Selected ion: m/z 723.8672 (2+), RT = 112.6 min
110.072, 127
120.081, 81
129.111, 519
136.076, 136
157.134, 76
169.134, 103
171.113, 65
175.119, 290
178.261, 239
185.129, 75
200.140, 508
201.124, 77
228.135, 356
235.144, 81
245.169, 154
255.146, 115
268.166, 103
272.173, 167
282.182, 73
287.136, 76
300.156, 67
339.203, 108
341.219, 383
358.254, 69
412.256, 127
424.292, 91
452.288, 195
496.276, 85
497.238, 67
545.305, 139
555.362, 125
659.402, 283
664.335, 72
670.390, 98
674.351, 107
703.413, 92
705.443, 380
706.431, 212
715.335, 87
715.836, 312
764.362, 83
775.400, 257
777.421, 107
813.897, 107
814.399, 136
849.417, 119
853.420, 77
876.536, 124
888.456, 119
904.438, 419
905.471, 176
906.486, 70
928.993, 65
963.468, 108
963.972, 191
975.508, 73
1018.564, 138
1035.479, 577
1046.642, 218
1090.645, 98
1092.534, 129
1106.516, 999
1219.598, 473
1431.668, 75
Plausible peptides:
1. NLLAMETEEQIR - 0.99
Mods: none
Monoisotopic mass: 1445.7184 Da
Explained intensity: 42%
Bonds covered: 8 of 11
Species: Rhizobium etli
Precursor neutral mass: 1445.720 Da
Order taken from the database: N1-L2, E9-I11
Peak annotations:
110.072, 127 = none
120.081, 81 = none
129.111, 519 = none
136.076, 136 = none
157.134, 76 = internal LA-28
169.134, 103 = none
171.113, 65 = none
175.119, 290 = y1
178.261, 239 = none
185.129, 75 = internal LA
200.140, 508 = a2
201.124, 77 = none
228.135, 356 = b2
235.144, 81 = none
245.169, 154 = none
255.146, 115 = none
268.166, 103 = none
272.173, 167 = none
282.182, 73 = none
287.136, 76 = none
300.156, 67 = none
339.203, 108 = none
341.219, 383 = b3
358.254, 69 = none
412.256, 127 = b4
424.292, 91 = none
452.288, 195 = none
496.276, 85 = none
497.238, 67 = none
545.305, 139 = y4
555.362, 125 = none
659.402, 283 = none
664.335, 72 = none
670.390, 98 = none
674.351, 107 = y5
703.413, 92 = none
705.443, 380 = none
706.431, 212 = none
715.335, 87 = none
715.836, 312 = none
764.362, 83 = none
775.400, 257 = y6
777.421, 107 = none
813.897, 107 = none
814.399, 136 = none
849.417, 119 = none
853.420, 77 = none
876.536, 124 = none
888.456, 119 = none
904.438, 419 = y7
905.471, 176 = none
906.486, 70 = none
928.993, 65 = none
963.468, 108 = none
963.972, 191 = none
975.508, 73 = none
1018.564, 138 = none
1035.479, 577 = y8
1046.642, 218 = none
1090.645, 98 = none
1092.534, 129 = none
1106.516, 999 = y9
1219.598, 473 = y10
1431.668, 75 = none

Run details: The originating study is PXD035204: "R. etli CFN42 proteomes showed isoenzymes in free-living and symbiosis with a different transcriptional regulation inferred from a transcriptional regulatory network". Sampled organism(s): Rhizobium etli CFN 42. Peptides were produced with trypsin as the protease. Instrument and fragmentation method: LTQ, HCD.